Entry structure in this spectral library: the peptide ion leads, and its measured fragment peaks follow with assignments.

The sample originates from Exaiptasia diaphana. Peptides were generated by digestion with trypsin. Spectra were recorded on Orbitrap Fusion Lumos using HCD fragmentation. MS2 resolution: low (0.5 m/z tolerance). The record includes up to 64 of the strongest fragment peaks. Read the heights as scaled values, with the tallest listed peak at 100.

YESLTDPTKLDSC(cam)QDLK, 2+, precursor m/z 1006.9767
'126.09','16'
'129.15','45' y(1)-H2O
'130.14','20'
'136.14','51'
'138.11','15'
'147.14','33' y(1)
'173.17','24'
'199.17','17'
'201.17','30'
'204.14','36'
'260.24','59' y(2)
'265.15','52' a(2)
'293.19','78' b(2)
'294.12','15'
'302.26','15'
'312.18','15'
'327.27','29'
'362.21','54' b(3)-H2O
'375.27','22' y(3)
'380.18','81' b(3)
'381.21','19' b(3) isotope
'417.32','18'
'465.33','14' a(4)
'475.29','19' b(4)-H2O
'503.29','14' y(4)
'555.37','19'
'639.46','25'
'640.47','47'
'641.43','26'
'653.08','36' y(11)++
'663.35','16' y(5)
'691.34','15' b(6)-H2O
'709.35','18' b(6)
'710.52','15'
'750.46','50' y(6)
'751.48','21' y(6) isotope
'760.74','15'
'817.67','16' y(14)++
'836.57','17'
'837.61','18'
'861.25','40' y(15)++
'862.17','15'
'865.42','41' y(7)
'866.40','21' y(7) isotope
'978.50','43' y(8)
'979.54','25' y(8) isotope
'989.57','14'
'998.61','22'
'1045.50','52'
'1046.50','33'
'1106.61','23' y(9)
'1107.65','15' y(9) isotope
'1158.62','21'
'1160.54','19'
'1161.53','14'
'1207.66','17' y(10)
'1228.63','16'
'1263.67','21' b(11)
'1287.67','14' y(11)-NH3
'1304.71','100' y(11)
'1305.69','68' y(11) isotope
'1306.69','23'
'1419.77','15' y(12)
'1420.77','15' y(12) isotope
Assignment confidence: 99%

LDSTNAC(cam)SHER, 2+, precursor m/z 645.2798
'129.14','34'
'175.16','24' y(1)
'183.15','16'
'201.11','26' a(2)
'226.17','8'
'229.16','50' b(2)
'286.21','9' y(2)-H2O
'298.19','12' b(3)-H2O
'303.16','8'
'304.20','23' y(2)
'316.19','14' b(3)
'381.21','10'
'399.20','10' b(4)-H2O
'437.42','21' y(7)++
'441.27','21' y(3)
'442.29','11'
'471.39','10'
'478.44','8'
'479.38','13'
'487.94','25' y(8)++
'489.23','13'
'496.43','9'
'513.49','20'
'514.37','17'
'522.57','26'
'528.34','47' y(4)
'529.35','14' y(4) isotope
'531.53','87' y(9)++
'536.96','8'
'539.55','9'
'571.47','10'
'574.27','9'
'579.98','13'
'580.64','11'
'581.40','8'
'584.15','9'
'585.33','13' b(6)-NH3
'588.73','24'
'589.35','18'
'593.30','10'
'594.47','8'
'602.50','11' b(6)
'604.37','10'
'610.07','19'
'619.41','8'
'627.53','23'
'636.26','32' prec-H2O++
'637.04','46'
'639.41','22'
'671.34','8' y(5)-NH3
'688.38','89' y(5)
'689.37','27' y(5) isotope
'759.41','79' y(6)
'760.42','25' y(6) isotope
'856.37','10' y(7)-NH3
'873.46','100' y(7)
'874.41','36' y(7) isotope
'974.49','33' y(8)
'975.53','19' y(8) isotope
'1044.48','9' y(9)-NH3
'1061.51','60' y(9)
'1062.53','30' y(9) isotope
'1176.55','26' y(10)
'1177.58','15' y(10) isotope
Assignment confidence: 99%